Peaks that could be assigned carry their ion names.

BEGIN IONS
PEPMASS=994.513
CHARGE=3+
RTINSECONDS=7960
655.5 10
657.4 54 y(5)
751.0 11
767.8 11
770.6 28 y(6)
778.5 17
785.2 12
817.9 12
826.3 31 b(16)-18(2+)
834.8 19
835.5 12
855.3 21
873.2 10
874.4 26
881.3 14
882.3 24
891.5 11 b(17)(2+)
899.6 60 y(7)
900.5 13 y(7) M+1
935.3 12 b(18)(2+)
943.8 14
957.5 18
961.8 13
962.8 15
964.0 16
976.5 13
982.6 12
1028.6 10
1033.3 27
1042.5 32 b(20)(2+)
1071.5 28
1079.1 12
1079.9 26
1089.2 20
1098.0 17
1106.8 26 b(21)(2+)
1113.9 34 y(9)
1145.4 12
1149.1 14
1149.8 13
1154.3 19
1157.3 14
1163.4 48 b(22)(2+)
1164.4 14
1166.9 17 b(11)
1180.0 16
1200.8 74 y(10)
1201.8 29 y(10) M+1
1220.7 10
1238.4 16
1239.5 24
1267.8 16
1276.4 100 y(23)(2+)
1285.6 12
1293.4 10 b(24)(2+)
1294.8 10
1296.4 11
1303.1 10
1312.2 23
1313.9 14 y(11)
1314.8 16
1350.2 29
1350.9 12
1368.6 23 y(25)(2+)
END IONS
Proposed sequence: FVLAPLTHISSNDDGTISDVELPYIEK(+8.01) (prob. 90%)
Molecular formula: C128[13C]6H209N29[15N]2O45
Backbone bonds with an ion: 10 of 26
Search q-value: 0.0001
Species: Staphylococcus aureus
Observed mass: 2980.517 Da

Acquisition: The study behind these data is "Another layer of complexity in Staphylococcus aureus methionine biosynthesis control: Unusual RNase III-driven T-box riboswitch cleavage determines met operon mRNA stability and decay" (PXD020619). The sample under study is from Staphylococcus aureus subsp. aureus str. Newman. The digesting enzyme was trypsin. Fragment ions were generated by CID. The fragment scans are low resolution (about ±0.5 m/z).